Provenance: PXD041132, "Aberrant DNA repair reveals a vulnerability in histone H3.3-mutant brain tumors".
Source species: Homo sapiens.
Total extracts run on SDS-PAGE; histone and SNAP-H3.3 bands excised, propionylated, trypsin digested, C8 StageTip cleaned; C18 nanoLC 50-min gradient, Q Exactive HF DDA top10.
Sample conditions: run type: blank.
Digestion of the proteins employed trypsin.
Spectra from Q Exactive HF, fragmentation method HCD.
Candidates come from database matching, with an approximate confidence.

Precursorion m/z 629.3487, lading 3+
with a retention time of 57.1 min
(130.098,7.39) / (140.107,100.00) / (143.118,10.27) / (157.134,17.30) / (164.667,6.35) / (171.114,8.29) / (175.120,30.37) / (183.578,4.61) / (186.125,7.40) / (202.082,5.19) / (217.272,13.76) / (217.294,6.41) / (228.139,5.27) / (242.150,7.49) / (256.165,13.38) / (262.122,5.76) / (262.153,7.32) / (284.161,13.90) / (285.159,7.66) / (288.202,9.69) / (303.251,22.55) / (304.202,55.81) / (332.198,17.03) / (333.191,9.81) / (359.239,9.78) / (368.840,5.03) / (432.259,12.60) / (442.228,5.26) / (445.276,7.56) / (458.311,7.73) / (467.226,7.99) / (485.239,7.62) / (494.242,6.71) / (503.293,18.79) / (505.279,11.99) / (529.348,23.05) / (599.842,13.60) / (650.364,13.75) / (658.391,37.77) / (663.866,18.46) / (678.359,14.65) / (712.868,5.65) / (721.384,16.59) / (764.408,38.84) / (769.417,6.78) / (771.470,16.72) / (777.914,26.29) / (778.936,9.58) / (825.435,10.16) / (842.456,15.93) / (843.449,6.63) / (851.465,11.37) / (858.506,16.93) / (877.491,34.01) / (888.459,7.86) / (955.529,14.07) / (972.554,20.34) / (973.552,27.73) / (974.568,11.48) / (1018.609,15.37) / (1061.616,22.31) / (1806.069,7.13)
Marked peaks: {"175.120": "y_1 +R", "262.153": "y_2 +S", "333.191": "y_3 +A", "432.259": "y_4 +V", "503.293": "y_5 +A", "650.364": "y_6 +F", "764.408": "y_7 +N", "877.491": "y_8 +L", "1061.616": "y_9 +K(+56.03)", "599.842": "y_10(2+) +H", "663.866": "y_12(2+) +AG", "721.384": "y_13(2+) +D", "777.914": "y_14(2+) +L", "851.465": "y_15(2+) +F", "332.198": "b_2 +K(+56.03)F", "445.276": "b_3 +L", "825.435": "b_7", "505.279": "b_8(2+) +K(+56.03)", "712.868": "y_13-17(2+)", "769.417": "y_14-17(2+)", "842.456": "y_15-18(2+)", "157.134": "a_1", "304.202": "a_2", "143.118": "internal AV-28", "171.114": "internal AV", "242.150": "internal AVA", "262.122": "internal NF"}
Peptide: K(+56.03)FLDAGHK(+56.03)LNFAVASR
Match probability: 0.85
Could also be: (+56.03)-KFLDAGHK(+56.03)LNFAVASR (0.05)
The peaks do not settle the modification site.
Modifications: propionylation on K1 and propionylation on K8; Theoretical neutral mass: 1885.0210 Da; Matched intensity: 47%; Cleavages seen: 14 of 15; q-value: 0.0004; Protein: Protein disulfide-isomerase A3 (PDIA3, P30101); Stretches of unproven order: A5-G6